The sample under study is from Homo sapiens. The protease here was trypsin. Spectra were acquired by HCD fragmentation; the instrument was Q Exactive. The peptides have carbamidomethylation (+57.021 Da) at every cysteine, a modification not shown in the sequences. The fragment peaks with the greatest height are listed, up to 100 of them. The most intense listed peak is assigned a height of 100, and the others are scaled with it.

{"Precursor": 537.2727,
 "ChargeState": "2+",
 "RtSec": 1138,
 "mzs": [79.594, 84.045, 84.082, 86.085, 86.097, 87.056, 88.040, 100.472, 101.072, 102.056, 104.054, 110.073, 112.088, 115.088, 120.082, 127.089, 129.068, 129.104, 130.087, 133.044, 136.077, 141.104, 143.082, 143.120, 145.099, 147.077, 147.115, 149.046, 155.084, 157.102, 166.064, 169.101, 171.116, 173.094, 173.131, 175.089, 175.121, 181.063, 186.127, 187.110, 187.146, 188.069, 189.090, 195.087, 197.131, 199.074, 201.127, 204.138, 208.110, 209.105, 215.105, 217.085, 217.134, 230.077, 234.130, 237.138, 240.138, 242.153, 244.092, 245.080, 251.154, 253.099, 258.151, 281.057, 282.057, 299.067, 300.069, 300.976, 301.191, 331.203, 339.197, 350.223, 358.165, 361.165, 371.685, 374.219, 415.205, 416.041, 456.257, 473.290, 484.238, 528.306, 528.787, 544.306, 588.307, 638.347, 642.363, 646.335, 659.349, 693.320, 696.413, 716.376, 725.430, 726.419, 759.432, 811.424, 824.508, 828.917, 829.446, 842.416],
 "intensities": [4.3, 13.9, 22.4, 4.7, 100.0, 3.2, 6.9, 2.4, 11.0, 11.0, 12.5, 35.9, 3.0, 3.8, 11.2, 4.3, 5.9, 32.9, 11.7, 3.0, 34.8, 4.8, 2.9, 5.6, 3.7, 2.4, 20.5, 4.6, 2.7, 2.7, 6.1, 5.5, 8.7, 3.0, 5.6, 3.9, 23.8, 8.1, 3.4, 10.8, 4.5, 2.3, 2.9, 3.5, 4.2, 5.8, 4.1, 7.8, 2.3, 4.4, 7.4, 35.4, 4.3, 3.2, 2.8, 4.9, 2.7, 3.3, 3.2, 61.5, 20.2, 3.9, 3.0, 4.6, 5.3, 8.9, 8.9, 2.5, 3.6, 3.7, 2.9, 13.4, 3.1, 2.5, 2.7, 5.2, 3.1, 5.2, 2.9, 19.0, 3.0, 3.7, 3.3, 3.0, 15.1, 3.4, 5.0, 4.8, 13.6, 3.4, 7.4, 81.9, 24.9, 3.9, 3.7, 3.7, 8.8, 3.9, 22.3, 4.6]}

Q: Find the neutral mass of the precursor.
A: In daltons, 1072.531, from (m/z − 1.00728) × 2.

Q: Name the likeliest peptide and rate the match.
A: DEIGADVQAR [99%]

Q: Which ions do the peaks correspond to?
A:
175.121 → y1 +R
374.219 → y3 +QA
473.290 → y4 +V
659.349 → y6 +AD
716.376 → y7 +G
245.080 → b2 +DE
358.165 → b3 +I
456.257 → y4-17
88.040 → a1
217.085 → a2
242.153 → int(IGA)
84.045 → imm(E-18)
86.097 → imm(L/I)
101.072 → imm(Q)
102.056 → imm(E)
112.088 → imm(R-17)